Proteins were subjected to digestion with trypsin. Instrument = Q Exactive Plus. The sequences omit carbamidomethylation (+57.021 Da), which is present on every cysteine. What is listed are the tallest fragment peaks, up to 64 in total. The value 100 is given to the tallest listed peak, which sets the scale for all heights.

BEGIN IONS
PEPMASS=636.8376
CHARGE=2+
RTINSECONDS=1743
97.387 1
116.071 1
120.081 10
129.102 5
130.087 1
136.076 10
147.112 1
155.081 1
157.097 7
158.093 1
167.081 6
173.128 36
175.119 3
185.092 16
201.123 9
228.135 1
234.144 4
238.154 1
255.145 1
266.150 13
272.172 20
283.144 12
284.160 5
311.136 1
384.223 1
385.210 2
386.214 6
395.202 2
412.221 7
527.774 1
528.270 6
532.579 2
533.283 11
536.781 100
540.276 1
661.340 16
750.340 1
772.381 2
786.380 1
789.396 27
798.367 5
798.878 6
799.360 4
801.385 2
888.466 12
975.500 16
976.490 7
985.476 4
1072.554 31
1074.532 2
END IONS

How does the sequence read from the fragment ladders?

The precursor ion at m/z 636.8376 carries charge 2+, so its neutral mass is 1271.661 Da.

Start at 19.018 (water plus a proton) and follow the y series from the C-terminus:
y1 175.119: +156.101 = R
y2 272.172: +97.053 = P
y3 386.214: +114.042 = N
y4 533.283: +147.069 = F
y5 661.340: +128.057 = Q
y6 789.396: +128.056 = Q
y7 888.466: +99.070 = V
y8 975.500: +87.034 = S
y9 1072.554: +97.054 = P
The whole peptide (MH+) lies 200.11 above the last y ion, matching a gap that may be L/I + S, or T + V (this step gives no order)

Series: b; read from: N-terminus; start: a proton (1.007):
b2 201.123: +200.116 = a gap that may be L/I + S, or T + V (this step gives no order)
b4 385.210: +184.087 = a gap that may be P + S (this step gives no order)

Combined: [200.116]PSVQQFNPR. These steps give only the mass of each gap.

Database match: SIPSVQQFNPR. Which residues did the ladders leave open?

200.116: SI, 200.116 by calculation
Peptide mass: 1271.662 Da (calculated).

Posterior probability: 0.99
Fragment assignments:
120.081 imm F
157.097 PS-28 internal
158.093 y1-17
167.081 PS-18 internal
173.128 a2
175.119 y1
185.092 PS internal
201.123 b2
228.135 VQ internal
255.145 y2-17
266.150 PSV-18 internal
272.172 y2
284.160 PSV internal
385.210 b4
386.214 y3
395.202 y6(2+)
412.221 PSVQ internal
527.774 y9-18(2+)
528.270 y9-17(2+)
533.283 y4
536.781 y9(2+)
540.276 PSVQQ internal
661.340 y5
789.396 y6
888.466 y7
975.500 y8
1072.554 y9